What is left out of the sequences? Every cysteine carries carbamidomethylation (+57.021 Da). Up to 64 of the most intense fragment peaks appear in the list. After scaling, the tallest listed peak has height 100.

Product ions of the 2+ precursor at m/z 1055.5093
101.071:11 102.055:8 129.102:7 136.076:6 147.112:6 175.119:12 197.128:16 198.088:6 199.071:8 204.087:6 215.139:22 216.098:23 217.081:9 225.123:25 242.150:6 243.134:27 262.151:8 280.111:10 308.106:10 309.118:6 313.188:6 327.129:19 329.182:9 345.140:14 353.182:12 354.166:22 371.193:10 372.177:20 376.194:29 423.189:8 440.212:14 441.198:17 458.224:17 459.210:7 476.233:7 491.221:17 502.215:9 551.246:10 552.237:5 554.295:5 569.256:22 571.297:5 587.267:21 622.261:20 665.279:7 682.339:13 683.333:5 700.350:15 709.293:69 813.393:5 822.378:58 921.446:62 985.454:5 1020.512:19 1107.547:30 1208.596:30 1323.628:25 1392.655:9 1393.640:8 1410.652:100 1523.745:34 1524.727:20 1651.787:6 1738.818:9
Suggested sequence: ELQ[Deamidated]SQISDTSVVLSMDNSR
Confidence in the match: 80%
Other possibilities: ELQSQ[Deamidated]ISDTSVVLSMDNSR 5%
Too few site-determining ions to place the modification firmly.
Precursor neutral mass: 2109.004 Da
Assignments (first sequence): imm(Q) 101.071; a1 102.055; y1 175.119; int SQ-18 198.088; int Q[Deamidated]S-18 199.071; a2 215.139; int SQ 216.098; int Q[Deamidated]S 217.081; b2-18 225.123; int QI 242.150; b2 243.134; y2 262.151; int Q[Deamidated]SQ-18 327.129; int SQI 329.182; int Q[Deamidated]SQ 345.140; b3-18 354.166; b3 372.177; y3 376.194; b4-18 441.198; int LQ[Deamidated]SQ 458.224; b4 459.210; y4 491.221; b5-18 569.256; b5 587.267; y5 622.261; b6-18 682.339; b6 700.350; y6 709.293; y7 822.378; y8 921.446; b9-18 985.454; y9 1020.512; y10 1107.547; y11 1208.596; y12 1323.628; y13 1410.652; y14 1523.745; y15 1651.787; y16 1738.818

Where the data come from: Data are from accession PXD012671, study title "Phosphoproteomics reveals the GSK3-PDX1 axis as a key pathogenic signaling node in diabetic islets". Organisms in this study: Homo sapiens and Mus musculus. Conditions of this sample: material: pancreatic islets. Digestion of the proteins employed trypsin. MS2 spectra: HCD, acquired on Q Exactive.